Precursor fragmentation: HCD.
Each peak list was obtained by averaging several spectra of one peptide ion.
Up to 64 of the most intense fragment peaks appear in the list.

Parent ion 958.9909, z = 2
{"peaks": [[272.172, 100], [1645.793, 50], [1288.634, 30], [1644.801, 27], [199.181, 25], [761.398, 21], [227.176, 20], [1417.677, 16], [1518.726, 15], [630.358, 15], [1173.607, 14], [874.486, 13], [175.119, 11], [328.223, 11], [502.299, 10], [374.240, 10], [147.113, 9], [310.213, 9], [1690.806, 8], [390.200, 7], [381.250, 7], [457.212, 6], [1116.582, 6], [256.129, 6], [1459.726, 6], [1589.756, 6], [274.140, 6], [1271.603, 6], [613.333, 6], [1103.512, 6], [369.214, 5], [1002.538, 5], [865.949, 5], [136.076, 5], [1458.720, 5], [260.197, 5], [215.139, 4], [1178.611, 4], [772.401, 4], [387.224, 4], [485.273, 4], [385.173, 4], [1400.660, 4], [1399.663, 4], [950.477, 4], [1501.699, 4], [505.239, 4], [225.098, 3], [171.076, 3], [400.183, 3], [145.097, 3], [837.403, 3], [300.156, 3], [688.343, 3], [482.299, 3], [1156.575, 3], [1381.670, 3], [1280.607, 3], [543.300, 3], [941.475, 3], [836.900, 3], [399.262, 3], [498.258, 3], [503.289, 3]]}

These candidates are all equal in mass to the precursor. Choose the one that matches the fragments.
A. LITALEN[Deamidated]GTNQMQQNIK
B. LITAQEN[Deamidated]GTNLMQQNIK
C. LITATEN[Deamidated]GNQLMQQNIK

Answer: C
The b and y ions that match come to 13 for A, 14 for B and 18 for C.

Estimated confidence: 0.99
Marked peaks: y_1 (147.113); a_2 (199.181); IT internal (215.139); b_2 (227.176); TAT-H2O internal (256.129); y_2 (260.197); TAT internal (274.140); b_3-H2O (310.213); b_3 (328.223); y_3 (374.240); b_4-H2O (381.250); ITAT internal (387.224); b_4 (399.262); b_5-H2O (482.299); y_4-NH3 (485.273); y_4 (502.299); y_5-NH3 (613.333); y_5 (630.358); y_6 (761.398); y_15-H2O²⁺ (836.900); y_15-H2O²⁺ M+1 (837.403); y_7 (874.486); prec-NH3²⁺ (950.477); y_8 (1002.538); y_9 (1116.582); y_10 (1173.607); y_11-NH3 (1271.603); y_11 (1288.634); y_12-H2O (1399.663); y_12-NH3 (1400.660); y_12 (1417.677); y_13-NH3 (1501.699); y_13 (1518.726); y_14 (1589.756); y_15 (1690.806)